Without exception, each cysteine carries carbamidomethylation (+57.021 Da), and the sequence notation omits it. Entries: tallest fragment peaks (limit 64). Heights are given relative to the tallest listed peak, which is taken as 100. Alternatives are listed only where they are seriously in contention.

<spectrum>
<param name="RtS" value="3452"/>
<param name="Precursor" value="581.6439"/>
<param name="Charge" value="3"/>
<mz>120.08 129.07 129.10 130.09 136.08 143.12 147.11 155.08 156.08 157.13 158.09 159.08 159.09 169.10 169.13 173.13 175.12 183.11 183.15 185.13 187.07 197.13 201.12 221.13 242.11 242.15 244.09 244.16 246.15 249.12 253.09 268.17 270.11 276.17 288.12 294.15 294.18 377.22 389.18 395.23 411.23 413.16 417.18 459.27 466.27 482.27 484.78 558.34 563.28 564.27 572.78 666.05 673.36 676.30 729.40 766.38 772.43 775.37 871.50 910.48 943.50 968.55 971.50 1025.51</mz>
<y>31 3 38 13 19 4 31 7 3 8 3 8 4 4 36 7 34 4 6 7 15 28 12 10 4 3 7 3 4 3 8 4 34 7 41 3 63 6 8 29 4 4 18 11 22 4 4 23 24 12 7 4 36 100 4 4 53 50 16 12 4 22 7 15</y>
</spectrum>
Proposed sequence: RFEAGDVPVVDVNVAR [99%]
Elemental formula: C76H123N23O24 | Mass error: -0.7 ppm | Share of listed intensity explained: 40% | Bonds covered: 9 of 15 | Protein: Cobalt-zinc-cadmium resistance protein (MXAN_0985, Q1DDM7) | Protein positions: 176-191 | Precursor neutral mass: 1741.910 Da
Ions assigned: 120.08 (imm(F)); 158.09 (y1-NH3); 175.12 (y1); 244.09 (internal AGD); 246.15 (y2); 411.23 (internal DVPV); 459.27 (y4); 484.78 (y9^2); 558.34 (y5); 673.36 (y6); 676.30 (b6); 772.43 (y7); 775.37 (b7); 871.50 (y8); 943.50 (a9); 968.55 (y9); 971.50 (b9)

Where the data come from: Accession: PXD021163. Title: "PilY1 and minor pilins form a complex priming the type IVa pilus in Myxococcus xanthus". The analysed material came from Myxococcus xanthus DK 1622. Recorded for this sample: strain: DK1622 derivative. The protease used was trypsin. Source instrument: Q Exactive.